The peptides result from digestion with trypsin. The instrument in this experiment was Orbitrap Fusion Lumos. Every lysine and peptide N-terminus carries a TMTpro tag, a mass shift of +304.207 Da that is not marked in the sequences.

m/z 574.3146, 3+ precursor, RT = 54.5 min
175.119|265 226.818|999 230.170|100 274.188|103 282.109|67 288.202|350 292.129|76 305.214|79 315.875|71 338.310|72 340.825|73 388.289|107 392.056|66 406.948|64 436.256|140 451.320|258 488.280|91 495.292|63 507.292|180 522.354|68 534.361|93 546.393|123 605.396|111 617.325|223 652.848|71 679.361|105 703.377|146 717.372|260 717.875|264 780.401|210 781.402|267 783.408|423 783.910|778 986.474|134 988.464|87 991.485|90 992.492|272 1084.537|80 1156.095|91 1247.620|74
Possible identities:
- MALGGVRDEAEIR, 0.99
PTMs: only the fixed ones
Chemical formula: C66[13C]7H126N20[15N]2O23S
Matched intensity: 28%
Backbone bonds with an ion: 7 of 12
Observed mass: 1719.922 Da
Order not fixed by the main ion series: L3-D8
Labelled peaks:
175.119: y1
288.202: y2
305.214: tag ion
436.256: b1
488.280: y4
507.292: b2
617.325: y5
652.848: b10²⁺
717.372: b11²⁺
717.875: b11²⁺ M+1
1084.537: y10-NH3